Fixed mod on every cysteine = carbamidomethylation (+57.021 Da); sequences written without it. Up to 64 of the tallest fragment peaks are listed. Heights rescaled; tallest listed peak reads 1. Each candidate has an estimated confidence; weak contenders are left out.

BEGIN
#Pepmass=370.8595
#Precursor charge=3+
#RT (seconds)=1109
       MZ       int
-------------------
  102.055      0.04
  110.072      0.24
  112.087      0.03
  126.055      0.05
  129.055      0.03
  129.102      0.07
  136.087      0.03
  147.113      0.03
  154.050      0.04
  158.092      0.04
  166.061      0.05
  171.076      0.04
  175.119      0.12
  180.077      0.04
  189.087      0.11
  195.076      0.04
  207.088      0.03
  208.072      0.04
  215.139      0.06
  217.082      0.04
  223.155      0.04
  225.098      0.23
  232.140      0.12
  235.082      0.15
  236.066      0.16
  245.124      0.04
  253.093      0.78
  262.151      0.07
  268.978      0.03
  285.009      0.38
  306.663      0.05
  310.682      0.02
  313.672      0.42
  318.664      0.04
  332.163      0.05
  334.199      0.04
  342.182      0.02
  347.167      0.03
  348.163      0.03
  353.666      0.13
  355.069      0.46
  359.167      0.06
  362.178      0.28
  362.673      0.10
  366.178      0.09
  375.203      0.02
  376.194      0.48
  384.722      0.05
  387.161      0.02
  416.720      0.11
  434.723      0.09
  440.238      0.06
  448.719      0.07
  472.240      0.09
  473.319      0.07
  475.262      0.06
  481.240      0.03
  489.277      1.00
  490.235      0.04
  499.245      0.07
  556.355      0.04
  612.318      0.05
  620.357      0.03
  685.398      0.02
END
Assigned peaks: y1 = 175.119, y2 = 232.140, y3 = 347.167, y4 = 475.262, y5 = 612.318, y5^2 = 306.663, y6^2 = 342.182, y9^2 = 434.723, y1-NH3 = 158.092, y10-H2O^2 = 490.235, b6-H2O = 481.240, a2 = 215.139, immonium E = 102.055, immonium H = 110.072, immonium R-NH3 = 112.087
Proposed sequence: IEGGAAHKDGR
ID confidence: high, 90%
Other possibilities: none in contention
PTMs: none; Elemental formula: C45H75N17O16; Theoretical neutral mass: 1109.5578 Da; Error: -1.0 ppm; Intensity explained: 14%; Bond coverage: 7 of 10; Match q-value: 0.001; Measured neutral mass: 1109.557 Da; Termini: one end was not made by the enzyme; Order taken from the database: I1-E2, G3-A5

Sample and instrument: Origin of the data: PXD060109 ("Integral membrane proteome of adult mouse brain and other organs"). The sample is from Mus musculus. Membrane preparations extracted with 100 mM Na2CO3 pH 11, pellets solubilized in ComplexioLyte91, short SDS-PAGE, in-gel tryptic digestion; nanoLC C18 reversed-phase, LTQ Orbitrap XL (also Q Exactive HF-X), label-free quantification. Experimental condition: genotype: wild type; material: forebrain; extract: integral membrane fraction (carbonate-extracted); time: adult. Digestion of the proteins employed trypsin.